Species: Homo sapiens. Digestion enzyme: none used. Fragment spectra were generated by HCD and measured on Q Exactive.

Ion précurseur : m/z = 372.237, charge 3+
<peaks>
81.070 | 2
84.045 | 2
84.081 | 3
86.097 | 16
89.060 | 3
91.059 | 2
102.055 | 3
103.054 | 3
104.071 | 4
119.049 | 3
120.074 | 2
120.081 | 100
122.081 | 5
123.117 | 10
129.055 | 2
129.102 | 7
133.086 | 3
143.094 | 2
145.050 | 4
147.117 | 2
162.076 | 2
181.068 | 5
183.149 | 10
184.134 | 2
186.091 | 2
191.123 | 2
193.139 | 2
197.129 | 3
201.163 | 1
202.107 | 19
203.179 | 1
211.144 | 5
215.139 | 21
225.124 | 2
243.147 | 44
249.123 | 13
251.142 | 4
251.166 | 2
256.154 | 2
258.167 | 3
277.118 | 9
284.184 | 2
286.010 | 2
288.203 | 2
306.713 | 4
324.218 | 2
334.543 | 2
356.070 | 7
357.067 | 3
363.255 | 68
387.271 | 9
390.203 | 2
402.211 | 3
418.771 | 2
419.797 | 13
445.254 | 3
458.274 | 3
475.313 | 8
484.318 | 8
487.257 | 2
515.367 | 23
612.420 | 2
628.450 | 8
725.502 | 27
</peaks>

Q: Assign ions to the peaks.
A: 288.203 -> y_2, 387.271 -> y_3, 515.367 -> y_4, 628.450 -> y_5, 725.502 -> y_6, 363.255 -> y_6(2+), 419.797 -> y_7(2+), 484.318 -> y_8(2+), 277.118 -> b_2, 390.203 -> b_3, 487.257 -> b_4, 475.313 -> y_8-H2O(2+), 249.123 -> a_2, 183.149 -> int. IP-CO, 211.144 -> int. IP, 84.045 -> imm(E-H2O), 84.081 -> imm(K-NH3), 86.097 -> imm(L/I), 102.055 -> imm(E), 120.081 -> imm(F)

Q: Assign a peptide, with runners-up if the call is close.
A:
#1 FEIPIKVRL (prob. 99%)

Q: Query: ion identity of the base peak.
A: Ion imm(F) is the peak at m/z 120.081: the immonium ion of phenylalanine.

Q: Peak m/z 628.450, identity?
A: m/z: 628.450 | Ion: y_5 | Description: the last 5 residues (IKVRL), charge 1+